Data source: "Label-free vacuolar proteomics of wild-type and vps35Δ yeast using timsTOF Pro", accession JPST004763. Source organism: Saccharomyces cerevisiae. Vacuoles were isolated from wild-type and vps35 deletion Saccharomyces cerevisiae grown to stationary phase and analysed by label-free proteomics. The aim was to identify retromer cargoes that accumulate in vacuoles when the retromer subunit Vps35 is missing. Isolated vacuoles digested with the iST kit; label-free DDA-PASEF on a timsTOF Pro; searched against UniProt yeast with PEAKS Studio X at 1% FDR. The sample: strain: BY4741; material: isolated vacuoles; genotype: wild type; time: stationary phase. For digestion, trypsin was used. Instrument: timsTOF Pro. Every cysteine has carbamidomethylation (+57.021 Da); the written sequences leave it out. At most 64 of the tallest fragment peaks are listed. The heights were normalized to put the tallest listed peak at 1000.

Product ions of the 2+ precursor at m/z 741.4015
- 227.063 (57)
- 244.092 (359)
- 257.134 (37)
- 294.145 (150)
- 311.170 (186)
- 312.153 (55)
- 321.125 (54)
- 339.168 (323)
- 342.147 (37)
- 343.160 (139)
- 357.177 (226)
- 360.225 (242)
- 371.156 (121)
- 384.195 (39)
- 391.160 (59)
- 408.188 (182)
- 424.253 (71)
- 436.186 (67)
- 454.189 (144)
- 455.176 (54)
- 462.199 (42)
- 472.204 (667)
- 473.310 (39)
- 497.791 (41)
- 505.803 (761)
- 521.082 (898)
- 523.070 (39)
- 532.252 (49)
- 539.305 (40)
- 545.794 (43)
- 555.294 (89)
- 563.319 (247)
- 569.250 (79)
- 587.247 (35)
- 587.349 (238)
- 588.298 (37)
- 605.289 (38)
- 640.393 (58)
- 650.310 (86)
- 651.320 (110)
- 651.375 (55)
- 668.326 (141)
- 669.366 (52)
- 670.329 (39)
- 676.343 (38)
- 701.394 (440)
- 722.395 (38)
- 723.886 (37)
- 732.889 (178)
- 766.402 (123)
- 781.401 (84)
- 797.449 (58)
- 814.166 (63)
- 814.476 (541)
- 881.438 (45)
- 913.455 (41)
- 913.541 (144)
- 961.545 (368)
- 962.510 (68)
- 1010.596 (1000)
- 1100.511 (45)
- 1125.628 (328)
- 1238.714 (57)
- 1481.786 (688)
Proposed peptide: ENLDPVLNNINVK (0.99)
Modifications: none | Formula: C64H108N18O22 | Calculated monoisotopic mass: 1480.7886 Da | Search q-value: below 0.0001
Identified fragments:
360.225	y3
473.310	y4
587.349	y5
701.394	y6
814.476	y7
913.541	y8
1010.596	y9
505.803	y9^2+
1125.628	y10
563.319	y10^2+
1238.714	y11
244.092	b2
357.177	b3
472.204	b4
569.250	b5
668.326	b6
781.401	b7
797.449	y7-NH3
227.063	b2-NH3
339.168	b3-H2O
454.189	b4-H2O
455.176	b4-NH3
650.310	b6-H2O
732.889	p-NH3^2+
312.153	int(DPV)
343.160	int(NLD)
424.253	int(PVLN)